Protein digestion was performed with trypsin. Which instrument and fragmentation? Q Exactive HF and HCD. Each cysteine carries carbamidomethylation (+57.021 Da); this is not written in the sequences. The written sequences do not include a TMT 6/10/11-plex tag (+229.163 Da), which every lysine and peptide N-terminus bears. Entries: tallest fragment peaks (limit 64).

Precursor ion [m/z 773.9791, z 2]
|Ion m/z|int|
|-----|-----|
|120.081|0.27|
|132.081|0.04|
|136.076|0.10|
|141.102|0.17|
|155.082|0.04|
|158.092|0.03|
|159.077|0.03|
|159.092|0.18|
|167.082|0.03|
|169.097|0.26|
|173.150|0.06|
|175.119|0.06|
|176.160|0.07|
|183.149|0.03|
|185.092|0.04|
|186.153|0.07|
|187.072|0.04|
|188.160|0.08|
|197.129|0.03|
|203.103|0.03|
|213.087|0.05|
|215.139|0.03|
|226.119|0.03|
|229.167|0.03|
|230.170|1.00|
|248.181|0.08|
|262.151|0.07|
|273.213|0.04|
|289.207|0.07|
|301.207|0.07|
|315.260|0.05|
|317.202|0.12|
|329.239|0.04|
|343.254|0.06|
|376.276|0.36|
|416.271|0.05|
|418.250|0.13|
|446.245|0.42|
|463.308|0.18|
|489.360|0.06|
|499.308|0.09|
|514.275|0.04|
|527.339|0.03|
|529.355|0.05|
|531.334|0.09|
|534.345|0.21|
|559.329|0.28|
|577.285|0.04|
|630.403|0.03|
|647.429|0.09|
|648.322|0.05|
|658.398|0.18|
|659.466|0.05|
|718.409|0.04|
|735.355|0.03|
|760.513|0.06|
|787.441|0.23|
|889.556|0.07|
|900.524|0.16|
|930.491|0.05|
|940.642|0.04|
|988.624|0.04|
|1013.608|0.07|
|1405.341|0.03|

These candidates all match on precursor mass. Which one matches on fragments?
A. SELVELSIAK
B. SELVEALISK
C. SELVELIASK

C (SELVELIASK).

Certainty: 99%
Explained peaks: 159.077 -> int AS, 230.170 -> intact tag, 289.207 -> a1, 317.202 -> b1, 376.276 -> y1, 418.250 -> a2, 446.245 -> b2, 463.308 -> y2, 531.334 -> a3, 534.345 -> y3, 559.329 -> b3, 630.403 -> y4-17, 647.429 -> y4, 658.398 -> b4, 760.513 -> y5, 787.441 -> b5, 889.556 -> y6, 900.524 -> b6, 988.624 -> y7, 1013.608 -> b7